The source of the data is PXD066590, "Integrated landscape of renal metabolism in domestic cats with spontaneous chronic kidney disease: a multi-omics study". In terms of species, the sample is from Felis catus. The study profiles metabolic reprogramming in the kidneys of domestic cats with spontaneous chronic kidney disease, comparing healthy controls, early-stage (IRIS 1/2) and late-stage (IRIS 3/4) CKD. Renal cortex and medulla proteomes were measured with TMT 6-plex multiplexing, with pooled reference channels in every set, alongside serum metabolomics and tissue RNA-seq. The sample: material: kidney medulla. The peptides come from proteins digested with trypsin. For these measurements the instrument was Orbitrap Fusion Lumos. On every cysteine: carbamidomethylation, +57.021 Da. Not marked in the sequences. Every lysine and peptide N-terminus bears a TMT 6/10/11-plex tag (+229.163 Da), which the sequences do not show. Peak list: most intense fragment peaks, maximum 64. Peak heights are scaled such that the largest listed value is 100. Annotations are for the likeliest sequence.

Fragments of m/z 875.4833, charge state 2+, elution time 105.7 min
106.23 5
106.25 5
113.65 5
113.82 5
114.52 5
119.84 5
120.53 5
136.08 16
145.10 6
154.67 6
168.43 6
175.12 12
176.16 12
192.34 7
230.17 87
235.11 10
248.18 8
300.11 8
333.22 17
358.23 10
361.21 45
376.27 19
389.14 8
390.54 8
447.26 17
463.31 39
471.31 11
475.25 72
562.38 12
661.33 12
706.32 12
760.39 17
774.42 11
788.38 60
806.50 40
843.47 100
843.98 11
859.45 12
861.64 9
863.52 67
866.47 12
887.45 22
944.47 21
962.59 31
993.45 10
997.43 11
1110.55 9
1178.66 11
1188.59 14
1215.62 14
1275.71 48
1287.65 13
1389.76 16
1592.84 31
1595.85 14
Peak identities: {"y1": 376.27, "y2": 463.31, "y3": 562.38, "y5": 806.50, "y6": 863.52, "y7": 962.59, "y9": 1178.66, "y10": 1275.71, "y11": 1389.76, "b1": 361.21, "b2": 475.25, "b5": 788.38, "b6": 887.45, "b7": 944.47, "b9": 1188.59, "b10": 1287.65, "a1": 333.22, "a2": 447.26, "a5": 760.39, "a6": 859.45, "prec-H2O^2": 866.47, "cleaved tag": 230.17}
Putative peptide: MNPSEVGPFVSK
Certainty: 99%
Could also be: none found
Monoisotopic mass: 1748.9537 Da | Share of listed intensity explained: 63% | Cleavages seen: 9 of 11 | Precursor neutral mass: 1748.952 Da